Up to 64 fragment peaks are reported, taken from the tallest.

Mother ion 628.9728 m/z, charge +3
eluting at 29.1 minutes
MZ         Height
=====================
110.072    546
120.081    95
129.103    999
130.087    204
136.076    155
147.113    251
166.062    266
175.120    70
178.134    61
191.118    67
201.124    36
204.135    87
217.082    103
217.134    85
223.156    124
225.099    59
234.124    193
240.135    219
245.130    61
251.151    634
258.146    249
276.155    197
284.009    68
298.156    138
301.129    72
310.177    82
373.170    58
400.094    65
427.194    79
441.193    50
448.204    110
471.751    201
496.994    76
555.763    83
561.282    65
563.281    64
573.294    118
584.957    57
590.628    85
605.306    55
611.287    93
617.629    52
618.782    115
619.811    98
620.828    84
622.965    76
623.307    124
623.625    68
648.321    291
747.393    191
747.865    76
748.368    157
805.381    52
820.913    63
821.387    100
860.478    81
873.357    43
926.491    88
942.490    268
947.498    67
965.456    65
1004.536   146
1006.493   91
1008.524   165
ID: DEKQENHGSLVSLGDEK
Match confidence: 99%
Modifications: none; Matched intensity: 47%; From protein: Zinc finger protein with KRAB and SCAN domains 3 (ZKSCAN3, Q9BRR0); Taxon: Homo sapiens; Measured neutral mass: 1883.897 Da; Order not fixed by the main ion series: Q4-H7
Fragment annotation:
ion	m/z
Imm-H	110.072
y1-18	129.103
y1-17	130.087
y1	147.113
a2	217.082
y2-18	258.146
y2	276.155
b3	373.170
b7^2	441.193
y4	448.204
y5	561.282
y16^3	590.628
y12-17^2	619.811
p-18^3	622.965
y6	648.321
y7	747.393
b14^2	747.865
y14-17^2	748.368
b15^2	805.381
y15^2	820.913
y8	860.478
y9	947.498
y10	1004.536

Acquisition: The sample is from Homo sapiens. enzyme=trypsin. Fragmentation by HCD.